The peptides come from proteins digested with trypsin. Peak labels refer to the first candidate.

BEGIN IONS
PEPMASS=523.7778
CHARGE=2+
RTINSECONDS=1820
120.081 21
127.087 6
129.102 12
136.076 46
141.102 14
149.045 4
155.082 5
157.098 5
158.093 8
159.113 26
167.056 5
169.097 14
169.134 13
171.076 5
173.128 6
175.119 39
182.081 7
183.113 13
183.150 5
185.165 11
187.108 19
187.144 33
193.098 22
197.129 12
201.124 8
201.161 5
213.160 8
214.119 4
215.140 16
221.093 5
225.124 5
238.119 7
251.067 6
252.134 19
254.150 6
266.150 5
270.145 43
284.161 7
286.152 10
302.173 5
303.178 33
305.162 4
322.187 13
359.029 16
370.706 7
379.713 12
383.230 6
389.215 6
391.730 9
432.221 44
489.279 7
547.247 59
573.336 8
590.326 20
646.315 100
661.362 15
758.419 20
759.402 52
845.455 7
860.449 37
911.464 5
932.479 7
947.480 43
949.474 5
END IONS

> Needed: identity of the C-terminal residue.
R, arginine.

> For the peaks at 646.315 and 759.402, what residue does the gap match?
Gap: 113.087 | Match: leucine or isoleucine (L/I) | Residue mass: 113.084

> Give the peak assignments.
158.093 -> y1-NH3, 159.113 -> a2, 169.097 -> b2-H2O, 175.119 -> y1, 185.165 -> LV-CO internal, 187.108 -> b2, 187.144 -> TL-CO internal, 197.129 -> TL-H2O internal, 213.160 -> LV internal, 215.140 -> TL internal, 270.145 -> b3-H2O, 284.161 -> STL-H2O internal, 286.152 -> y2-NH3, 302.173 -> STL internal, 303.178 -> y2, 383.230 -> b4-H2O, 432.221 -> y3, 547.247 -> y4, 646.315 -> y5, 759.402 -> y6, 860.449 -> y7, 947.480 -> y8

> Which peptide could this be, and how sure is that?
{"VSTLVDEQR": "99%"}

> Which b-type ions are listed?
b2.